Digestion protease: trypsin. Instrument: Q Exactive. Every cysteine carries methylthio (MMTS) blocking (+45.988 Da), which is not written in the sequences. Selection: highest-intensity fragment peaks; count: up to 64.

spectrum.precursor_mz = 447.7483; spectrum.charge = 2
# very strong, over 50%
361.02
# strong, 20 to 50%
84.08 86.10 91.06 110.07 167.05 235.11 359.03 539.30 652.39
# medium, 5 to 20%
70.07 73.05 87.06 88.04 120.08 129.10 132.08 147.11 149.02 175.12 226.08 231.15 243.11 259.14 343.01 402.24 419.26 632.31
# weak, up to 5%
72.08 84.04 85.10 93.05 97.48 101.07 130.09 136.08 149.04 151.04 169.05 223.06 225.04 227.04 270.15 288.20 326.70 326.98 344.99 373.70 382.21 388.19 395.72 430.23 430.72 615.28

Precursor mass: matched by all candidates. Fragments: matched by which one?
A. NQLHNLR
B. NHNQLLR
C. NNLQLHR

A (NQLHNLR). For the b and y ions, the match counts are 8 for A, 2 for B and 1 for C.

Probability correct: 0.99
Marked peaks:
175.12,y1
288.20,y2
402.24,y3
539.30,y4
270.15,y4²⁺
652.39,y5
326.70,y5²⁺
243.11,b2
382.21,y6-NH3²⁺
226.08,b2-NH3
87.06,a1
84.04,imm(Q-NH3)
86.10,imm(L/I)
101.07,imm(Q)
110.07,imm(H)